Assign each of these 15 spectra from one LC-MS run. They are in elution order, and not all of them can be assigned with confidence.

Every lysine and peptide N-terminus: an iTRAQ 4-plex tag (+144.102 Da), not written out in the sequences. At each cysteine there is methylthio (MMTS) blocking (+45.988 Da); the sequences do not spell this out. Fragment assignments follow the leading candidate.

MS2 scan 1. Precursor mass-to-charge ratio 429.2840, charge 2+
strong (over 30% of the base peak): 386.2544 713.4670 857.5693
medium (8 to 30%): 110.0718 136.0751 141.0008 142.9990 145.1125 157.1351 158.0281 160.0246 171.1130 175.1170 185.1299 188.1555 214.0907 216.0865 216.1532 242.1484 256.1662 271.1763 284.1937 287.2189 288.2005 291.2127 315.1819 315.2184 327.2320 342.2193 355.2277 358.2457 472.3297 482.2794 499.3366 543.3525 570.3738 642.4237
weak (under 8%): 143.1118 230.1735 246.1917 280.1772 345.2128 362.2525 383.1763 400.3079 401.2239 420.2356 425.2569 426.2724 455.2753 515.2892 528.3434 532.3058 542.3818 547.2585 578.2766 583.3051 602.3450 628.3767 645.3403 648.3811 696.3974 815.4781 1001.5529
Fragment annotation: y1 = 175.1170; int(AIA) = 256.1662; y2-NH3 = 271.1763; a2 = 287.2189; y2 = 288.2005; b2 = 315.2184; y3-NH3 = 342.2193; b3 = 386.2544; y4 = 472.3297; b4 = 499.3366; a5 = 542.3818; y5 = 543.3525; b5 = 570.3738; y6 = 642.4237; parent = 857.5693
Hits: {"AVAIALR": 0.99}
Modifications: only the fixed ones
Monoisotopic mass: 856.5616 Da
Intensity explained: 34%

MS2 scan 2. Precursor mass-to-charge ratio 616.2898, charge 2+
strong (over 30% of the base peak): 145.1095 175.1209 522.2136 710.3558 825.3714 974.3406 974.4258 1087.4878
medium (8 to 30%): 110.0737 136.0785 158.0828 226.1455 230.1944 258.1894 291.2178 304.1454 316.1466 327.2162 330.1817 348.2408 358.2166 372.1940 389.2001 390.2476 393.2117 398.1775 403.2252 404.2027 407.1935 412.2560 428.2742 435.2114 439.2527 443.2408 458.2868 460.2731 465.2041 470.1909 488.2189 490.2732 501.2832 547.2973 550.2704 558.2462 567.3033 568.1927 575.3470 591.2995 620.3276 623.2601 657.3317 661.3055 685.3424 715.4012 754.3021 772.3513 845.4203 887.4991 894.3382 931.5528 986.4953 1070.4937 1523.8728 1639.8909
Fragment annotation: imm Y = 136.0785; whole tag = 145.1095; y1 = 175.1209; a1 = 230.1944; b1 = 258.1894; y3-NH3 = 372.1940; b2 = 407.1935; b3 = 522.2136; y6 = 710.3558; b5-H2O = 754.3021; y7 = 825.3714
Hits: {"ICDYSAVDR": 0.98}
Modifications: only the fixed ones
Monoisotopic mass: 1230.5495 Da
Intensity explained: 28%

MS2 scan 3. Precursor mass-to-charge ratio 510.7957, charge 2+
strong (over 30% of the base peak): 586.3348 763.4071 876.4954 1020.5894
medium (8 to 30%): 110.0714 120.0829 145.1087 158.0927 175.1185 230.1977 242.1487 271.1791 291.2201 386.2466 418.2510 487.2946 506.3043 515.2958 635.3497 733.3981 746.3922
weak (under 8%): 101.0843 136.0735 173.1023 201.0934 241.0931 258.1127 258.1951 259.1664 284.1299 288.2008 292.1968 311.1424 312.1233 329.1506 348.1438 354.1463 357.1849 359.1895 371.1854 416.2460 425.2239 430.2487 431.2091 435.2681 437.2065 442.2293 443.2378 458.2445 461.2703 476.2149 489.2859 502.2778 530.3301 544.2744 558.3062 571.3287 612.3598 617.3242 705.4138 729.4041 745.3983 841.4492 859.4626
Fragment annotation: imm F = 120.0829; whole tag = 145.1087; y1-NH3 = 158.0927; y1 = 175.1185; a1 = 230.1977; b1 = 258.1951; y2-NH3 = 271.1791; y2 = 288.2008; b2 = 386.2466; y3-NH3 = 418.2510; y3 = 435.2681; int(QEAF) = 476.2149; a3 = 487.2946; y4-NH3 = 489.2859; y4 = 506.3043; b3 = 515.2958; b4 = 586.3348; y5 = 635.3497; b5 = 733.3981; y6-H2O = 745.3983; y6-NH3 = 746.3922; y6 = 763.4071; parent = 1020.5894
Hits: {"LQEAFLR": 0.99}
Modifications: only the fixed ones
Monoisotopic mass: 1019.5886 Da
Intensity explained: 55%

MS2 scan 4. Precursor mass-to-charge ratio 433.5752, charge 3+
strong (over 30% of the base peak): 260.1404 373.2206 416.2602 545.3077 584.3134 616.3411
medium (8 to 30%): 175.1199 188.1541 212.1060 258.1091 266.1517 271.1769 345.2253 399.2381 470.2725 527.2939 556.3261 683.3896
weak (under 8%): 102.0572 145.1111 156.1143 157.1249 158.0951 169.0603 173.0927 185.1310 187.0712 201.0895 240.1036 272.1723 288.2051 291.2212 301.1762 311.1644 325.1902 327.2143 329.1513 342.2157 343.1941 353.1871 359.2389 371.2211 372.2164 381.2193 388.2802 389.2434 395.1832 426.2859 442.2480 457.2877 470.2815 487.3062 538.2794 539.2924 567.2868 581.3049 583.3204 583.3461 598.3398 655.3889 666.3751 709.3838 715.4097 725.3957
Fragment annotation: whole tag = 145.1111; y1-NH3 = 158.0951; int(EG-H2O) = 169.0603; y1 = 175.1199; int(EG) = 187.0712; int(AEG) = 258.1091; b1 = 260.1404; y2-NH3 = 271.1769; y2 = 288.2051; y3-NH3 = 342.2157; a2 = 345.2253; y3 = 359.2389; b2 = 373.2206; y4-NH3 = 399.2381; y4 = 416.2602; b3 = 470.2725; y5-H2O = 527.2939; y5 = 545.3077; b4-NH3 = 567.2868; b4 = 584.3134; y6-H2O = 598.3398; y6 = 616.3411; a5 = 655.3889; b5 = 683.3896; y7 = 715.4097
Hits: {"DIPNVAEGALR": 0.99}
Modifications: only the fixed ones
Monoisotopic mass: 1297.7112 Da
Intensity explained: 78%

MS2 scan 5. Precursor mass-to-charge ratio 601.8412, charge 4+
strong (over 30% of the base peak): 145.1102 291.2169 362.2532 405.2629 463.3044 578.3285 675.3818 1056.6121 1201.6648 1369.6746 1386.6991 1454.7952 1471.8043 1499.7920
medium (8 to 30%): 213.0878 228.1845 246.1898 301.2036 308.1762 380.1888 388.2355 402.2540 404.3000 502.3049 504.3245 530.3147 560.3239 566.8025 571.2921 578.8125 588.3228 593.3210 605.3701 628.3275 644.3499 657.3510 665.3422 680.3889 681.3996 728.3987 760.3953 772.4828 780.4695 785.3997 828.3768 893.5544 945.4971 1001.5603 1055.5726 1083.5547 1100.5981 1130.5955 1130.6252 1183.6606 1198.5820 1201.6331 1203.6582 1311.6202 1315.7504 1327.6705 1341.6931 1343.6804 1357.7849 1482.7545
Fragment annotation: whole tag = 145.1102; y1 = 291.2169; y2-NH3 = 388.2355; b3 = 402.2540; y2 = 405.2629; y3 = 504.3245; b8(2+) = 566.8025; b9-H2O(2+) = 593.3210; y4 = 605.3701; b9 = 1203.6582
Hits: {"VTGKEAEEALGQANITVNK": 0.90}
Modifications: only the fixed ones
Monoisotopic mass: 2403.3335 Da
Intensity explained: 21%

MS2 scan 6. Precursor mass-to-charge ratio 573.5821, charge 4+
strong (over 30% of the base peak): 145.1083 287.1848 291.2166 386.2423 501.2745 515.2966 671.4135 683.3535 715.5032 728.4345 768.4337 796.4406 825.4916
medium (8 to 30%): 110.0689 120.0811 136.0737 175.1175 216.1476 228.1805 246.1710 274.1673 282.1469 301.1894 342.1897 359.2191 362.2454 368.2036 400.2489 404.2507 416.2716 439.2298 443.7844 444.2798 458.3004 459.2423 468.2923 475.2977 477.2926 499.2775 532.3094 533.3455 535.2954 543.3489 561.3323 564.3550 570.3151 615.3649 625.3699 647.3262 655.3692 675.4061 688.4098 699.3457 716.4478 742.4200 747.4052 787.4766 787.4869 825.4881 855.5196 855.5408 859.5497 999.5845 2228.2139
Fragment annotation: whole tag = 145.1083; y1 = 175.1175; b6(2+) = 443.7844; b9(2+) = 564.3550; b4 = 716.4478; b5 = 787.4869
Hits: {"EGLKAVIAGMNPM(+15.99)DLKR": 0.50, "EGLKAVIAGM(+15.99)NPMDLKR": 0.40}

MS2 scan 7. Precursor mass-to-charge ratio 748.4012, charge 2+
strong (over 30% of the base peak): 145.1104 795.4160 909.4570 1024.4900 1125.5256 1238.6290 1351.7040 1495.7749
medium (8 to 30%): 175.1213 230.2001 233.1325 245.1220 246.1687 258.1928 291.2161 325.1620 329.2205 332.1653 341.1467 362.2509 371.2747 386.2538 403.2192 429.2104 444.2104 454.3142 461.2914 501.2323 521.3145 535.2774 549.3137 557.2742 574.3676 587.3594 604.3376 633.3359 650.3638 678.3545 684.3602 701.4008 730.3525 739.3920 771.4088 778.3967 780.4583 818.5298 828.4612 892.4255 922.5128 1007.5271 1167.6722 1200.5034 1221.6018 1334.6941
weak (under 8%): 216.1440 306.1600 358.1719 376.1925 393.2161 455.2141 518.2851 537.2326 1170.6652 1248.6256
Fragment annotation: whole tag = 145.1104; y1 = 175.1213; a1 = 230.2001; b1 = 258.1928; b2 = 371.2747; y3-NH3 = 376.1925; int(LTDN) = 444.2104; b3-H2O = 454.3142; b4 = 587.3594; b5-NH3 = 684.3602; b5 = 701.4008; parent-H2O(2+) = 739.3920; y7-NH3 = 778.3967; y7 = 795.4160; y8-NH3 = 892.4255; y8 = 909.4570; y9 = 1024.4900; y10 = 1125.5256; y11-NH3 = 1221.6018; y11 = 1238.6290
Hits: {"LLTDNPYAAFAR": 0.99}
Modifications: only the fixed ones
Monoisotopic mass: 1494.7953 Da
Intensity explained: 48%

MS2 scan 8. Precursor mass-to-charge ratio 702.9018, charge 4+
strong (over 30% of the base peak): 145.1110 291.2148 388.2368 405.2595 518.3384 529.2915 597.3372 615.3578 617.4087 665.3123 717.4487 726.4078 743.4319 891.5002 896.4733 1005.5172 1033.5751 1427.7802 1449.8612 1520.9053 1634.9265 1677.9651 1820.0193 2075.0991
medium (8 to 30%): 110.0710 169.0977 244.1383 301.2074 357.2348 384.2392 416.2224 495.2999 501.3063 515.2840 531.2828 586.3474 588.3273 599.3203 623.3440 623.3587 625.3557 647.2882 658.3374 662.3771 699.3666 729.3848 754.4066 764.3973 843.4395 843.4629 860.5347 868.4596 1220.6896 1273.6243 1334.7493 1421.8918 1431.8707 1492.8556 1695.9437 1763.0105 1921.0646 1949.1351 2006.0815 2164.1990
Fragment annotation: y1 = 291.2148; b1 = 301.2074; y2-NH3 = 388.2368; y2 = 405.2595; y8(2+) = 495.2999; y3-NH3 = 501.3063; y9-NH3(2+) = 515.2840; y3 = 518.3384; b4-NH3 = 597.3372; y4 = 617.4087; y7 = 860.5347; y19(2+) = 1033.5751; b9-NH3 = 1220.6896; b11-H2O = 1431.8707; b11 = 1449.8612; b12 = 1520.9053; b13 = 1634.9265; b15 = 1763.0105; b16 = 1820.0193; b18 = 2006.0815; b19-H2O = 2075.0991
Hits: {"RAIEEPLRQIVANAGGEGSVVLNK": 0.99}
Modifications: only the fixed ones
Monoisotopic mass: 2807.5861 Da
Intensity explained: 45%

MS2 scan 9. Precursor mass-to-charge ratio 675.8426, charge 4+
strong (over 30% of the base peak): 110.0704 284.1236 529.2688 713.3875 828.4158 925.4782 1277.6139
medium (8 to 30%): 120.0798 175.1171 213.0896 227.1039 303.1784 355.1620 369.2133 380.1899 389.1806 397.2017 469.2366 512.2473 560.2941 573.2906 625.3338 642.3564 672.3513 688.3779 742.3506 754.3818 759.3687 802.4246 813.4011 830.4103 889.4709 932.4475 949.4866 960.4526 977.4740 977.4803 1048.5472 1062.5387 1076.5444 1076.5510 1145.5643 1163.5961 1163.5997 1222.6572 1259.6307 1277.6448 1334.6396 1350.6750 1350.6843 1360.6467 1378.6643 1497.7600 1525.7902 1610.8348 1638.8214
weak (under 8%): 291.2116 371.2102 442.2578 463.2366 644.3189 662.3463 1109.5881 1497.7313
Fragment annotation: imm H = 110.0704; imm F = 120.0798; y1 = 175.1171; int(PE) = 227.1039; int(PDA) = 284.1236; y3 = 303.1784; int(PEGA) = 355.1620; b5(2+) = 380.1899; b2 = 389.1806; y9(2+) = 463.2366; y5-NH3 = 512.2473; y5 = 529.2688; b9-H2O(2+) = 573.2906; y6-NH3 = 625.3338; y6 = 642.3564; y7 = 713.3875; b5-NH3 = 742.3506; b12-H2O(2+) = 754.3818; b5 = 759.3687; b6-NH3 = 813.4011; y8 = 828.4158; b6 = 830.4103; y9 = 925.4782; a7 = 949.4866; b7-NH3 = 960.4526; b7 = 977.4803; a8 = 1048.5472; y10 = 1062.5387; b8 = 1076.5510; b9-H2O = 1145.5643; b9 = 1163.5961; b10-H2O = 1259.6307; b10 = 1277.6139; parent(2+) = 1350.6750; b11-H2O = 1360.6467; b11 = 1378.6643; a13 = 1610.8348; b13 = 1638.8214
Hits: {"EDVRDAFVSNTFLHPDALPEGAR": 0.99}
Modifications: only the fixed ones
Monoisotopic mass: 2699.3425 Da
Intensity explained: 74%

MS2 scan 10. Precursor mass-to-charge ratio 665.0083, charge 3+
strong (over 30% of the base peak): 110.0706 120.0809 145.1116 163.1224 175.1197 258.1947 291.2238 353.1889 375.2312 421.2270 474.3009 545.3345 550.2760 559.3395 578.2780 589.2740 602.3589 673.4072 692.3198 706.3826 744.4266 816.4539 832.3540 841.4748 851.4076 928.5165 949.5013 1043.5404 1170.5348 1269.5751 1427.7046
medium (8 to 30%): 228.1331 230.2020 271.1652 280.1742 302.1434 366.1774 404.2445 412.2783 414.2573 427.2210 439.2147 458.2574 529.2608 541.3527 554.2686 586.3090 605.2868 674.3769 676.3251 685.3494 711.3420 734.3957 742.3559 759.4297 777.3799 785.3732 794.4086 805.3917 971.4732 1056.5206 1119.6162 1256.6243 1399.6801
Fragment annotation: whole tag = 145.1116; y1 = 175.1197; a1 = 230.2020; b1 = 258.1947; b4-H2O = 541.3527; y9(2+) = 589.2740; b6 = 759.4297; b7 = 816.4539; y6 = 832.3540
Hits: {"ISLTEAGM(+15.99)VVYDYSER": 0.90}
Modifications: oxidation on M8
Monoisotopic mass: 1991.9632 Da
Intensity explained: 17%

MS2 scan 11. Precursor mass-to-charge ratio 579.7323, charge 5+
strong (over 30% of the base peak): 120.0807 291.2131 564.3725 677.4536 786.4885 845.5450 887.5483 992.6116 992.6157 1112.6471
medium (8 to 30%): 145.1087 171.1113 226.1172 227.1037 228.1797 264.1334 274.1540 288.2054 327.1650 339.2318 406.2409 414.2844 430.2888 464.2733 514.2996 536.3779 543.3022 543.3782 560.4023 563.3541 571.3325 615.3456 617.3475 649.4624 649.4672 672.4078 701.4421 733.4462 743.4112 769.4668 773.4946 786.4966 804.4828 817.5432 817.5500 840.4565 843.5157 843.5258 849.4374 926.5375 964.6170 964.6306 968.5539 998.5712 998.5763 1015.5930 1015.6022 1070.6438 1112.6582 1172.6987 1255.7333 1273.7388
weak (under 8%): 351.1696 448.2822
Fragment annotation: imm F = 120.0807; whole tag = 145.1087; int(IG) = 171.1113; int(PQ) = 226.1172; int(PE) = 227.1037; y1 = 291.2131; int(PQT) = 327.1650; b3(2+) = 339.2318; y2-NH3 = 430.2888; a2 = 536.3779; y3-NH3 = 543.3782; y3 = 560.4023; b2 = 564.3725; a3 = 649.4624; y4-NH3 = 672.4078; b3 = 677.4536; y5-NH3 = 769.4668; y5 = 786.4966; a5 = 817.5500; b5 = 845.5450; y6 = 887.5483; a6 = 964.6170; b6 = 992.6157; y7-NH3 = 998.5763; y7 = 1015.6022; y8 = 1112.6582; b8-H2O = 1172.6987; b9-H2O = 1273.7388
Hits: {"FKLPAFPTTSIGSFPQTPEIRK": 0.90}
Modifications: only the fixed ones
Monoisotopic mass: 2893.6431 Da
Intensity explained: 59%

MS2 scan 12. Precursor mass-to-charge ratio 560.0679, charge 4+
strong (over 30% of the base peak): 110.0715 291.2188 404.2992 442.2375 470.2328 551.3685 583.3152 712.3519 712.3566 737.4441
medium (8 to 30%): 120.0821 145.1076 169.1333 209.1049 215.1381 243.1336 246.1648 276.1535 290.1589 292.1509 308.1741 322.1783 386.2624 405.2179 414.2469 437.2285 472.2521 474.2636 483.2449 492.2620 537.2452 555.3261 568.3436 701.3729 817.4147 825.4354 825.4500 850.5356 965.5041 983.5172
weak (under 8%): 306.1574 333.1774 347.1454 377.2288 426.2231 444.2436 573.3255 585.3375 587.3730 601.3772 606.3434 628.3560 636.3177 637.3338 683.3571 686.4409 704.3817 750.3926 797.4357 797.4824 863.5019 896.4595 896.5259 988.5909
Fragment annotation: imm H = 110.0715; imm F = 120.0821; int(AH) = 209.1049; int(IE-CO) = 215.1381; int(IE) = 243.1336; b1 = 276.1535; y1 = 291.2188; int(GHI) = 308.1741; b2 = 333.1774; y2 = 404.2992; int(HIW) = 437.2285; a3 = 442.2375; b3 = 470.2328; b8-H2O(2+) = 483.2449; b8(2+) = 492.2620; y3 = 551.3685; a4 = 555.3261; b4 = 583.3152; b5 = 712.3566; y4 = 737.4441; b6 = 825.4354; y5 = 850.5356; b8-H2O = 965.5041; b8 = 983.5172
Hits: {"MGHIELASPVAHIWFLK": 0.99}
Modifications: only the fixed ones
Monoisotopic mass: 2236.2434 Da
Intensity explained: 65%

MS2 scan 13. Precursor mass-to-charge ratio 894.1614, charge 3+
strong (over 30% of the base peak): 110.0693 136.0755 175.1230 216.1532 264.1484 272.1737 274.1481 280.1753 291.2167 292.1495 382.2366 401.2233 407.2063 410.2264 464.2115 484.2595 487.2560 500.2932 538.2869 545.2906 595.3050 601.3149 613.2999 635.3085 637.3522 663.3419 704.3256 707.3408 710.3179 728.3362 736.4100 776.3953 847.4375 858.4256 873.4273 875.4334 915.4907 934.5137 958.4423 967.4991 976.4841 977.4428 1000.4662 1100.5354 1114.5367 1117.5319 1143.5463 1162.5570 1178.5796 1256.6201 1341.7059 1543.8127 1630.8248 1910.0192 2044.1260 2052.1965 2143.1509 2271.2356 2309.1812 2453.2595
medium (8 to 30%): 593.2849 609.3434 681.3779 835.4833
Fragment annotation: imm H = 110.0693; a3 = 382.2366; b3 = 410.2264; b4 = 538.2869; b5 = 637.3522; b6 = 736.4100; b7 = 835.4833; y12-NH3 = 1341.7059; y14-NH3 = 1543.8127; y15-NH3 = 1630.8248; y19 = 2044.1260; y20 = 2143.1509; y21 = 2271.2356
Hits: {"AGHQVVVVVSAMSGETDRLLQLAR": 0.60}

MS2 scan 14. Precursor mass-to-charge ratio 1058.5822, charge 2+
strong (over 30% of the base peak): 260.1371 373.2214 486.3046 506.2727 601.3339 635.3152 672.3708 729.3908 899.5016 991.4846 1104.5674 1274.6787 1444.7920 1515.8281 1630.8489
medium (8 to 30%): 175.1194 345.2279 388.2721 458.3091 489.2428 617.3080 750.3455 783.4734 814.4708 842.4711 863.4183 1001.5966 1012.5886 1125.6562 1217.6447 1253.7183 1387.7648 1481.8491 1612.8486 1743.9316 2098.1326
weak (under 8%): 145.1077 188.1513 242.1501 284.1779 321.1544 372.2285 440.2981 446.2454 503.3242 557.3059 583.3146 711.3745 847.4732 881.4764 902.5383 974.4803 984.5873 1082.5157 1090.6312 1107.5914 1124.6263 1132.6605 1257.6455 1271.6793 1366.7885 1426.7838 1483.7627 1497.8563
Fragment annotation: y1 = 175.1194; int(IQ) = 242.1501; b1 = 260.1371; y2-NH3 = 321.1544; a2 = 345.2279; b2 = 373.2214; a3 = 458.3091; b3 = 486.3046; y4-NH3 = 489.2428; y4 = 506.2727; b4-H2O = 583.3146; b4 = 601.3339; y5-H2O = 617.3080; y5 = 635.3152; b5 = 672.3708; b6-H2O = 711.3745; b6 = 729.3908; y6 = 750.3455; b7 = 842.4711; y7 = 863.4183; b8-H2O = 881.4764; b8 = 899.5016; a9 = 984.5873; y8 = 991.4846; b9 = 1012.5886; y9 = 1104.5674; b10 = 1125.6562; y10 = 1217.6447; b11 = 1253.7183; y11-NH3 = 1257.6455; y11 = 1274.6787; y12 = 1387.7648; y13-H2O = 1426.7838; y13 = 1444.7920; b13 = 1481.8491; y14 = 1515.8281; y15-H2O = 1612.8486; y15 = 1630.8489; y16 = 1743.9316
Hits: {"DLIDAGIGIIQIDEPAYR": 0.99}
Modifications: only the fixed ones
Monoisotopic mass: 2115.1334 Da
Intensity explained: 88%

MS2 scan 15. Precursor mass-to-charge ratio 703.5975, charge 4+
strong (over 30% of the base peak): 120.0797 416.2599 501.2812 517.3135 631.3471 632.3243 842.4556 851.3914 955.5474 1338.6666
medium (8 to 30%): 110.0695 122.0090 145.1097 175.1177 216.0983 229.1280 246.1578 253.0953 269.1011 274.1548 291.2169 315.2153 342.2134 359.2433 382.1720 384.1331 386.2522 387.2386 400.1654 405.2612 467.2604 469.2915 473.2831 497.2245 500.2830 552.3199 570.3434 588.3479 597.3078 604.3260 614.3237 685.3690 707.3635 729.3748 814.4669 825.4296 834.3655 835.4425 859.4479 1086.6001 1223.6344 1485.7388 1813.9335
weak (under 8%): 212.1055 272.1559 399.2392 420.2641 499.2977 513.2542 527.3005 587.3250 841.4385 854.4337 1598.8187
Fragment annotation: imm H = 110.0695; imm F = 120.0797; whole tag = 145.1097; y1 = 175.1177; int(NT) = 216.0983; y2-NH3 = 229.1280; y2 = 246.1578; int(HD) = 253.0953; b1 = 274.1548; y3-NH3 = 342.2134; y3 = 359.2433; int(MHD) = 384.1331; b2 = 387.2386; y4-NH3 = 399.2392; int(HDF) = 400.1654; y4 = 416.2599; a3 = 473.2831; y5-H2O = 499.2977; y5-NH3 = 500.2830; b3 = 501.2812; y5 = 517.3135; a4 = 604.3260; y6-NH3 = 614.3237; y6 = 631.3471; b4 = 632.3243; y7-NH3 = 685.3690; b5 = 729.3748; a6 = 814.4669; b6-NH3 = 825.4296; y8-NH3 = 834.3655; b13-H2O(2+) = 841.4385; b6 = 842.4556; y8 = 851.3914; b7 = 955.5474; b8 = 1086.6001; b9 = 1223.6344; b10 = 1338.6666; b11 = 1485.7388; b12 = 1598.8187; b15 = 1813.9335
Hits: {"ELNMPIIMHDFLTGGFCANTGLAR": 0.99}
Modifications: only the fixed ones
Monoisotopic mass: 2810.3498 Da
Intensity explained: 80%

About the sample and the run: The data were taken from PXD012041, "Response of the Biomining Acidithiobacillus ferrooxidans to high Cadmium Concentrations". The sample analysed here came from Acidithiobacillus ferrooxidans ATCC 53993. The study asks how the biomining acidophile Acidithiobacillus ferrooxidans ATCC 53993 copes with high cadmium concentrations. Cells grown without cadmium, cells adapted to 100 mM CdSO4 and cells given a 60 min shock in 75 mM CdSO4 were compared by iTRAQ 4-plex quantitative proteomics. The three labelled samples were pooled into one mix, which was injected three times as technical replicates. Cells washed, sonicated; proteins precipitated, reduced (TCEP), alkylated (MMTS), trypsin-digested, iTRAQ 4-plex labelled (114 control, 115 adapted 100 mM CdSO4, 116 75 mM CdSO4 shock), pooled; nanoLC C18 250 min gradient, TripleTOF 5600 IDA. Experimental condition: strain: ATCC 53993; material: cells; itraq mix: control (114), adapted to 100 mM CdSO4 (115), 60 min shock in 75 mM CdSO4 (116). The proteins underwent trypsin digestion. The mass spectrometer was TripleTOF 5600.